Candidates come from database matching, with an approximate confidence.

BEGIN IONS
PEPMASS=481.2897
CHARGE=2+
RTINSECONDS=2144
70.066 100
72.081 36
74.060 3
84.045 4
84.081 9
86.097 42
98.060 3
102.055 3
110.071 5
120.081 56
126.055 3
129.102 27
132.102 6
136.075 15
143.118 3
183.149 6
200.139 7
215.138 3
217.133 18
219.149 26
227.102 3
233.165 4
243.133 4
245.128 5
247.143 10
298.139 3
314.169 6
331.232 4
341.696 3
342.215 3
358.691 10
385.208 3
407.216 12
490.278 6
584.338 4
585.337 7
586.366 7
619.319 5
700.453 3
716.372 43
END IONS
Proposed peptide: VFLEAAKAL
P(correct): 70%
Alternatives: none close
Neutral mass: 960.565 Da
Interpreted peaks: y1+ at 132.102; y3+ at 331.232; b2+ at 247.143; y6-H2O+ at 584.338; b3-H2O+ at 342.215; a2+ at 219.149; int. LEA at 314.169; int. LEAA at 385.208; immonium V at 72.081; immonium E-H2O at 84.045; immonium K-NH3 at 84.081; immonium L/I at 86.097; immonium E at 102.055; immonium F at 120.081

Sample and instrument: Derived from Homo sapiens. Experimental condition: material: kidney tumour tissue; clinical group: renal cell carcinoma; extract: HLA class I immunopeptides (W6/32 immunoprecipitation); fraction: 5. Proteolytic digestion was not part of the sample preparation. Instrument used: Q Exactive HF.